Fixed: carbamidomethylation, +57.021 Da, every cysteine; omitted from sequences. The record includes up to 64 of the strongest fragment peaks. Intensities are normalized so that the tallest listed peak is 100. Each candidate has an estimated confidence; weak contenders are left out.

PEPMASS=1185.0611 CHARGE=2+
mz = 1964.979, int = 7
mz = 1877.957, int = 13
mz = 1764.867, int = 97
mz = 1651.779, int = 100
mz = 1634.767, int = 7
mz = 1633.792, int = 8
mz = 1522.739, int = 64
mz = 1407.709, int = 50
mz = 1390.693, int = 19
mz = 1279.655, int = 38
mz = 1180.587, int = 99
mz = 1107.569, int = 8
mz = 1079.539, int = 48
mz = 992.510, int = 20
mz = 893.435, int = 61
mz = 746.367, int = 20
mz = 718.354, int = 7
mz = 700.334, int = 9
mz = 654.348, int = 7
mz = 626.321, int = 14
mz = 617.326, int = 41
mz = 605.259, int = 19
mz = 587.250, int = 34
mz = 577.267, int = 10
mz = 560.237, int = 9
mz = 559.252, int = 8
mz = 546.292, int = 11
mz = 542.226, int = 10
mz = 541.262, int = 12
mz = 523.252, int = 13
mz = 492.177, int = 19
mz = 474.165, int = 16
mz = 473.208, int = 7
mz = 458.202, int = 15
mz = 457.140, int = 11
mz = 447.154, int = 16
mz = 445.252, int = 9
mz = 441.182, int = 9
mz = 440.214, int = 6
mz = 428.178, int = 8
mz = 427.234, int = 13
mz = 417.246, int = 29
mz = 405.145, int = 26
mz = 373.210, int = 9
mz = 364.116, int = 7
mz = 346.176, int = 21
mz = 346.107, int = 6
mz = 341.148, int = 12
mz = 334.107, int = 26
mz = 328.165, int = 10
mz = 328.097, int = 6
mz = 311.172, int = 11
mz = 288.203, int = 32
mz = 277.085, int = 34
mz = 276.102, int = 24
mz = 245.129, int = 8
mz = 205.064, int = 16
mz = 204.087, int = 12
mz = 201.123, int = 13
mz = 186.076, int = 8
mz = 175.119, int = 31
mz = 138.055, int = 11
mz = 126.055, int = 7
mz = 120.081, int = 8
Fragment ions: [(175.119, "y1+ +R"), (288.203, "y2+ +L"), (417.246, "y3+ +E"), (546.292, "y4+ +E"), (617.326, "y5+ +A"), (746.367, "y6+ +E"), (893.435, "y7+ +F"), (992.510, "y8+ +V"), (1079.539, "y9+ +S"), (1180.587, "y10+ +T"), (1279.655, "y11+ +V"), (1407.709, "y12+ +Q"), (1522.739, "y13+ +D"), (1651.779, "y14+ +E"), (1764.867, "y15+ +I"), (1877.957, "y16+ +I"), (1964.979, "y17+ +S"), (276.102, "b3+ +AGM[Oxidation]"), (405.145, "b4+ +E"), (492.177, "b5+ +S"), (605.259, "b6+ +I"), (1390.693, "y12-NH3+"), (1634.767, "y14-NH3+"), (341.148, "b4-CH4SO+"), (428.178, "b5-CH4SO+"), (474.165, "b5-H2O+"), (541.262, "b6-CH4SO+"), (587.250, "b6-H2O+"), (654.348, "b7-CH4SO+"), (700.334, "b7-H2O+"), (577.267, "a6+"), (201.123, "internal-SI"), (205.064, "internal-GM[Oxidation]"), (277.085, "internal-M[Oxidation]E"), (334.107, "internal-GM[Oxidation]E"), (346.107, "internal-M[Oxidation]ES-H2O"), (364.116, "internal-M[Oxidation]ES"), (120.081, "imm F")]
Shortlist:
1. AGM[Oxidation]ESIIEDQVTSVFEAEELR (0.99)
Modified residues: oxidation on M3; Elemental formula: C100H161N25O39S; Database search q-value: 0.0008; Neutral mass: 2368.108 Da; Residues whose order the peaks leave open: A1-M3

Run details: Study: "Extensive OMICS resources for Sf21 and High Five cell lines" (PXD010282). Organisms in this study: Spodoptera frugiperda and Trichoplusia ni. Proteogenomic resource study building genome assemblies and gene predictions for the insect cell lines Sf21 (Spodoptera frugiperda) and High Five (Trichoplusia ni). Deep proteomes of each cell line were acquired to validate predicted genes; there is no experimental treatment. Sample details: strain: Sf21; material: cells; extract: tryptic peptides, high pH reversed-phase prefractionated; method: MaxQuant Andromeda peak list, HCD FTMS. Digestion of the proteins employed trypsin. Peaks come from MaxQuant's processed lists, in which most multiply charged fragments are given as 1+.